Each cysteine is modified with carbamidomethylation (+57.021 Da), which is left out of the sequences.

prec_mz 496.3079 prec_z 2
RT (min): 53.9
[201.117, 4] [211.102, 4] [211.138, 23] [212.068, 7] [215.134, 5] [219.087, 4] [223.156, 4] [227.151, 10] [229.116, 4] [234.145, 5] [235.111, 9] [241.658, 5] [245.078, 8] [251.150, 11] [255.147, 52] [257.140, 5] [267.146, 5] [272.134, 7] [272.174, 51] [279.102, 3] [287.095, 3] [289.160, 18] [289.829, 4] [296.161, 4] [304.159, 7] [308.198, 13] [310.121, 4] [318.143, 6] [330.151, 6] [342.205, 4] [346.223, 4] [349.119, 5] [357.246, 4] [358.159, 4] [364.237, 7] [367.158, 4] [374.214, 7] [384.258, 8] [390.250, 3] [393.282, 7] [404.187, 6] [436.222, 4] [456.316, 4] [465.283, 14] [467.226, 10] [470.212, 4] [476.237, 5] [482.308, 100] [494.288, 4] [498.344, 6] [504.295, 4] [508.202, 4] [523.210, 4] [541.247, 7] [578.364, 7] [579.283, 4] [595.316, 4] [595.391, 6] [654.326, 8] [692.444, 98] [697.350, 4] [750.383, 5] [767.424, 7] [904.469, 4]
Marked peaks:
272.174  y2 +PR
482.308  y4 +PL
241.658  y4²⁺
595.391  y5 +L
692.444  y6 +P
255.147  y2-NH3
465.283  y4-NH3
578.364  y5-NH3
308.198  int(PLP)
Sequence: WIPLPLPR - 0.95
Calculated mass: 990.6015 Da | Error: -0.2 ppm | Matched intensity: 51% | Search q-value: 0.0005 | Order not shown by the fragments: W1-I2, P5-L6, P7-R8

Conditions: Sampled organism(s): Arabidopsis thaliana. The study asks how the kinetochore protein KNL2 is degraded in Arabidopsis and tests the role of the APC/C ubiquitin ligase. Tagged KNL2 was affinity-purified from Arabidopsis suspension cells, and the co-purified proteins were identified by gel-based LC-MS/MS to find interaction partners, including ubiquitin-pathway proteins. Sample conditions: extract: IgG bead affinity purification, in-gel tryptic digest. The protease used was trypsin. The instrument in this experiment was maXis.